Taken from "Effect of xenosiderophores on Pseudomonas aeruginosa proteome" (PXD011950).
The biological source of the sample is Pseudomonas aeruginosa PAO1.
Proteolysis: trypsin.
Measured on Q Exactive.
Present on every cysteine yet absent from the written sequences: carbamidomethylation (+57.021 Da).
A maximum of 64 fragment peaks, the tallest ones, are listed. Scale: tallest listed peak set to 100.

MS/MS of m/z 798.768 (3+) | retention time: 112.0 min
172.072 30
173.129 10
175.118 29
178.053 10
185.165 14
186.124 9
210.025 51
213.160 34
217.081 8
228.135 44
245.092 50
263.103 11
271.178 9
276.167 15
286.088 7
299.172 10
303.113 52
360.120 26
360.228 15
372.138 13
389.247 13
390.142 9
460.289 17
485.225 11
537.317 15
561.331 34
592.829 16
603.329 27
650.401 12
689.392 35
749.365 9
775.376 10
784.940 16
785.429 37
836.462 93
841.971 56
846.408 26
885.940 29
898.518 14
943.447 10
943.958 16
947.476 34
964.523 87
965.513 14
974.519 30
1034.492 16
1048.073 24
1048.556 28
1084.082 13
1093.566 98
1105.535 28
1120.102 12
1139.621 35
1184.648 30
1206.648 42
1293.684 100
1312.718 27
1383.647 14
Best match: GVAAGDQLISGIGAPIKAGN[Deamidated]SMPLR (probable)
Molecular formula: C103H176N30O33S; Calculated mass: 2393.2737 Da; Matched intensity: 28%; Order not fixed by the main ion series: G1-A3, G5-Q7, S10-I12, P15-I16, G19-N20, S21-L24
Peaks accounted for:
ion	m/z
y1	175.118
y5	603.329
y7	775.376
y8	846.408
y9	974.519
y11	1184.648
y11++	592.829
y13	1312.718
y16++	785.429
y17++	841.971
y18++	898.518
y21++	1048.556
y22++	1084.082
b3	228.135
b4	299.172
b13	1139.621
y2-NH3	271.178